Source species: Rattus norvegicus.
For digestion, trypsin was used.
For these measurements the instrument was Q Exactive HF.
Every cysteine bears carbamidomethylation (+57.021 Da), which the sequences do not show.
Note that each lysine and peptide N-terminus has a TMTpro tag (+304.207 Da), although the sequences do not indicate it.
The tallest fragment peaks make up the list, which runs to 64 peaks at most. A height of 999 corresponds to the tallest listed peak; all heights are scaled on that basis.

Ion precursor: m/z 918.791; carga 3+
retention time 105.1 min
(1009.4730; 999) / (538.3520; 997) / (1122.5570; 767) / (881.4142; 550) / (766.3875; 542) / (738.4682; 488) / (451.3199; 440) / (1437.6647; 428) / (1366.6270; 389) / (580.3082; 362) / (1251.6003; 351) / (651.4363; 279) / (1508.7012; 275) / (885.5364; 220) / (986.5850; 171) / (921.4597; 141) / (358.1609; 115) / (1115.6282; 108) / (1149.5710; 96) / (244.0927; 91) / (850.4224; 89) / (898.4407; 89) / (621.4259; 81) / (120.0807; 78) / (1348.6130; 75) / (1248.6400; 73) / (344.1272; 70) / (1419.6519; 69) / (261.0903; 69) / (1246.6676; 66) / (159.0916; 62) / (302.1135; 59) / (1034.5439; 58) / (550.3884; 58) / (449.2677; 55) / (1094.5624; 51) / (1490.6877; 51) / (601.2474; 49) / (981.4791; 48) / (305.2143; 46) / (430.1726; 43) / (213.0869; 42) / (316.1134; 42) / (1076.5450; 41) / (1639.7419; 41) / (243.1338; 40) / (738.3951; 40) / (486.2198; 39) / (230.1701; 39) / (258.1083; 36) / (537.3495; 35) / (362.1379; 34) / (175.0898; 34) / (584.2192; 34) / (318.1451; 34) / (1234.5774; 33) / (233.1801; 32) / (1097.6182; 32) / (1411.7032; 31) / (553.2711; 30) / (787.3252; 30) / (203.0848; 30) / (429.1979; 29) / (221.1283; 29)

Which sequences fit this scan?
GSMWDQLEDAAMETFSISK
ID confidence: confident, 99%

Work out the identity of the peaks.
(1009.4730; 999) b6 / (538.3520; 997) y2 / (1122.5570; 767) b7 / (881.4142; 550) b5 / (766.3875; 542) b4 / (738.4682; 488) y4 / (451.3199; 440) y1 / (1437.6647; 428) b10 / (1366.6270; 389) b9 / (580.3082; 362) b3 / (1251.6003; 351) b8 / (651.4363; 279) y3 / (1508.7012; 275) b11 / (885.5364; 220) y5 / (986.5850; 171) y6 / (921.4597; 141) ? / (358.1609; 115) internal LED / (1115.6282; 108) y7 / (1149.5710; 96) ? / (244.0927; 91) internal DQ / (850.4224; 89) ? / (898.4407; 89) ? / (621.4259; 81) ? / (120.0807; 78) immonium F / (1348.6130; 75) b9-18 / (1248.6400; 73) ? / (344.1272; 70) internal MET-18 / (1419.6519; 69) b10-18 / (261.0903; 69) internal ME / (1246.6676; 66) y8 / (159.0916; 62) immonium W / (302.1135; 59) internal WD / (1034.5439; 58) ? / (550.3884; 58) ? / (449.2677; 55) b2 / (1094.5624; 51) a7 / (1490.6877; 51) b11-18 / (601.2474; 49) ? / (981.4791; 48) a6 / (305.2143; 46) whole tag / (430.1726; 43) internal WDQ / (213.0869; 42) ? / (316.1134; 42) internal EDA / (1076.5450; 41) ? / (1639.7419; 41) b12 / (243.1338; 40) internal LE / (738.3951; 40) a4 / (486.2198; 39) internal DQLE / (230.1701; 39) ? / (258.1083; 36) internal DAA / (537.3495; 35) ? / (362.1379; 34) internal MET / (175.0898; 34) internal AM-28 / (584.2192; 34) ? / (318.1451; 34) ? / (1234.5774; 33) b8-17 / (233.1801; 32) ? / (1097.6182; 32) y7-18 / (1411.7032; 31) ? / (553.2711; 30) ? / (787.3252; 30) ? / (203.0848; 30) internal AM / (429.1979; 29) internal LEDA / (221.1283; 29) ?